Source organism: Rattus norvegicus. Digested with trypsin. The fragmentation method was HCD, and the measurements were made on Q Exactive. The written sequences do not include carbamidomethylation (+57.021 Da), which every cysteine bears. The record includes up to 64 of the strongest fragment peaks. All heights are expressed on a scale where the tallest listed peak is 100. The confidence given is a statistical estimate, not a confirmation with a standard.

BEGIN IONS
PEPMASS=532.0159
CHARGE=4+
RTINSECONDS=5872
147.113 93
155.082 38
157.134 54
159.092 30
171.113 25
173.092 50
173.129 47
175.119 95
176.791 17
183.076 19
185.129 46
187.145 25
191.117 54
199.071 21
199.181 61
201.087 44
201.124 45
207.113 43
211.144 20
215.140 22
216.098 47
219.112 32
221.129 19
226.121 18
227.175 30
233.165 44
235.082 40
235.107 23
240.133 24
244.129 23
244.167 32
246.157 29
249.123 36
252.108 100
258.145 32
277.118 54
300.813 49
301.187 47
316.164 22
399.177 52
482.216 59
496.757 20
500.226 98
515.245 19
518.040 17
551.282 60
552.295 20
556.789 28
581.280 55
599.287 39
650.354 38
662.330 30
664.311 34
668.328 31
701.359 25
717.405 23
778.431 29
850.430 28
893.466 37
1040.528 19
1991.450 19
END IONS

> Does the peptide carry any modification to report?
No modification to report.

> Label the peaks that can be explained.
[(147.113, "y1+ +K"), (551.282, "y4+ +FQE"), (650.354, "y5+ +V"), (778.431, "y6+ +K"), (893.466, "y7+ +D"), (1040.528, "y8+ +F"), (252.108, "b2+ +NH"), (399.177, "b3+ +F"), (500.226, "b4+ +T"), (599.287, "b5+ +V"), (258.145, "y2-H2O+"), (235.082, "b2-NH3+"), (482.216, "b4-H2O+"), (581.280, "b5-H2O+"), (668.328, "b6-H2O+")]

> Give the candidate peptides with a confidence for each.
{"NHFTVSQAEAFDKVFQEK": "near certain, 99%"}

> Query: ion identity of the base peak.
It is b2+ at m/z 252.108: the first 2 residues (NH), charge 1+.

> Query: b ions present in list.
b2, b3, b4 and b5.

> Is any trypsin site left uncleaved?
1 skipped, after K13.

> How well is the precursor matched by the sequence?
The calculated m/z equals 532.0142; accordingly, the error equals +3.2 ppm.